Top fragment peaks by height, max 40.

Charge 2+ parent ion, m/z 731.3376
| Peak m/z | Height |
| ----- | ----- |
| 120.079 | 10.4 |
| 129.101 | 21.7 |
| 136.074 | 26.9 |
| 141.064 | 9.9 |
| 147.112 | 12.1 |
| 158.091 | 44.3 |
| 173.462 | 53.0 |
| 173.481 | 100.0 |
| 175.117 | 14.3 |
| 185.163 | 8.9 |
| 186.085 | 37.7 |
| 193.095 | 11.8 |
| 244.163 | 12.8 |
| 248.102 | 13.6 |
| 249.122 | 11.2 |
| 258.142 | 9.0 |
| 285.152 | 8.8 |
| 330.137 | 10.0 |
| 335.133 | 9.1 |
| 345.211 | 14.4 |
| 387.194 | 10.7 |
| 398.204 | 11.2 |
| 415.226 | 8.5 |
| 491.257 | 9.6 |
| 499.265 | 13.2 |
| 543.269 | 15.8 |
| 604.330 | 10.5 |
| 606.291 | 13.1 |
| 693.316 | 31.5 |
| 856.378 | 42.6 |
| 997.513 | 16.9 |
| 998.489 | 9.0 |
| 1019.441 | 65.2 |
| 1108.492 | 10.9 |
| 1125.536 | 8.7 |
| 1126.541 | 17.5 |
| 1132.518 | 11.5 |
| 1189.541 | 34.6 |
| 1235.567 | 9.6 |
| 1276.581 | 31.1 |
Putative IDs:
1. NASGLYYSDC[Carbamidomethyl]ALK 0.99
Formula: C63H96N16O22S
Precursor mass error: +0.0 ppm
Intensity explained: 49%
Bond coverage: 9 of 12
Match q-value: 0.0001
Observed mass: 1460.661 Da
Order taken from the database: N1-A2, C10-L12
Identified fragments:
y1-H2O	129.10
imm(Y)	136.07
y1	147.11
a2	158.09
b2	186.09
internal-SGL	258.14
b4	330.14
y4	491.26
b6	606.29
y6	693.32
b8	856.38
y8	1019.44
y9	1132.52
y10	1189.54
y11	1276.58

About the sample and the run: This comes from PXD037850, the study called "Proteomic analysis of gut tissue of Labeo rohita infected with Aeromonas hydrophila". The sample was taken from Labeo rohita. Recorded for this sample: material: intestine tissue; treatment: vehicle (PBS injection); time: 48 hours post infection. Proteolysis was carried out with trypsin. Measured on Orbitrap Fusion (HCD).